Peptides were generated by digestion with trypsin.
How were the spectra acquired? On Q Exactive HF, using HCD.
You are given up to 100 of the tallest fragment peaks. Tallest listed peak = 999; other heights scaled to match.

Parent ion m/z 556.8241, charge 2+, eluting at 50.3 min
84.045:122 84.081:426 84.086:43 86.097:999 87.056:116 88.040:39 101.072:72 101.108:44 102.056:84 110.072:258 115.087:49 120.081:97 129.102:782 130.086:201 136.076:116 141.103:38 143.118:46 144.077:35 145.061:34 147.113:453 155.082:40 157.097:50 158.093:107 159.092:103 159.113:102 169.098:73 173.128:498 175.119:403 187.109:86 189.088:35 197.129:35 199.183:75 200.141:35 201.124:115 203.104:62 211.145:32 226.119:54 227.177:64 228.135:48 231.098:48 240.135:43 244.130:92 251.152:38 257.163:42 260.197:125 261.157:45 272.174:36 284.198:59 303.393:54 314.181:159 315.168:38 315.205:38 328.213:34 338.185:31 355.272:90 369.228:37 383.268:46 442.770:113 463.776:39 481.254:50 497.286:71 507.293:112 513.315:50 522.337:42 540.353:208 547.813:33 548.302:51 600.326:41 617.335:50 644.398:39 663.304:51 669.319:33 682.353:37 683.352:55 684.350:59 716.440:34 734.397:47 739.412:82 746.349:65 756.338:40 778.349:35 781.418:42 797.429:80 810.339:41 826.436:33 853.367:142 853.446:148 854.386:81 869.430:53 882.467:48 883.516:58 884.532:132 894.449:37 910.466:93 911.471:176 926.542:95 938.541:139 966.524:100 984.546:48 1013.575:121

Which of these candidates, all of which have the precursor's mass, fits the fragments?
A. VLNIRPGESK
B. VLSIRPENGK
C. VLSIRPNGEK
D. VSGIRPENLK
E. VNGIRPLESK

The answer is VSGIRPENLK, option D.

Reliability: 99%
Annotated peaks: 84.045 imm E-H2O | 84.081 imm K-NH3 | 86.097 imm L/I | 87.056 imm N | 101.108 imm K | 102.056 imm E | 129.102 y1-H2O | 130.086 y1-NH3 | 147.113 y1 | 159.113 a2 | 169.098 b2-H2O | 187.109 b2 | 226.119 b3-H2O | 244.130 b3 | 257.163 b5++ | 260.197 y2 | 463.776 y8++ | 507.293 y9++ | 513.315 b5 | 547.813 prec-H2O++ | 739.412 b7 | 853.446 b8 | 926.542 y8 | 938.541 a9 | 966.524 b9 | 1013.575 y9